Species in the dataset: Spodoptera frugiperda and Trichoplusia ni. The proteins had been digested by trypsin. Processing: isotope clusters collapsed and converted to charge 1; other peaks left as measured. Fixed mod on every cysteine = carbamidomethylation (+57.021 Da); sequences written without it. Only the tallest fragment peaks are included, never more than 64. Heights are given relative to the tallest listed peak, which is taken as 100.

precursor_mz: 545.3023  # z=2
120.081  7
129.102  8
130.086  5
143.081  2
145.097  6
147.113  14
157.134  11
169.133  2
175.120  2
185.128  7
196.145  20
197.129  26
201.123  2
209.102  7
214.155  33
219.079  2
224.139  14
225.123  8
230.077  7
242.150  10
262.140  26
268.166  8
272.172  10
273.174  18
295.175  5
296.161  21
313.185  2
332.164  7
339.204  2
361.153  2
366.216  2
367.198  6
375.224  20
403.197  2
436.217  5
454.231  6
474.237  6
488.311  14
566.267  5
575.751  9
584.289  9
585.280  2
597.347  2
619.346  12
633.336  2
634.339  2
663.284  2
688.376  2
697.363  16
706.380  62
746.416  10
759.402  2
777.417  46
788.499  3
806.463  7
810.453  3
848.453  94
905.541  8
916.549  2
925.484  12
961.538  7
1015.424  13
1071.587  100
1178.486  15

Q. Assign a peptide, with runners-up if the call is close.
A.
1. QLAASMLLDK (confidence 99%)

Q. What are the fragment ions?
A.
129.102,y1-H2O
130.086,y1-NH3
143.081,internal-AA
147.113,y1
157.134,internal-LA-CO
185.128,internal-LA
214.155,a2
219.079,internal-SM
224.139,b2-H2O
225.123,b2-NH3
242.150,b2
262.140,y2
295.175,b3-H2O
296.161,b3-NH3
313.185,b3
332.164,internal-SML
361.153,internal-AASM
366.216,b4-H2O
367.198,b4-NH3
375.224,y3
454.231,b5-NH3
488.311,y4
584.289,b6-H2O
619.346,y5
688.376,y6-H2O
697.363,b7-H2O
706.380,y6
759.402,y7-H2O
777.417,y7
810.453,b8-H2O
848.453,y8
925.484,b9-H2O
961.538,y9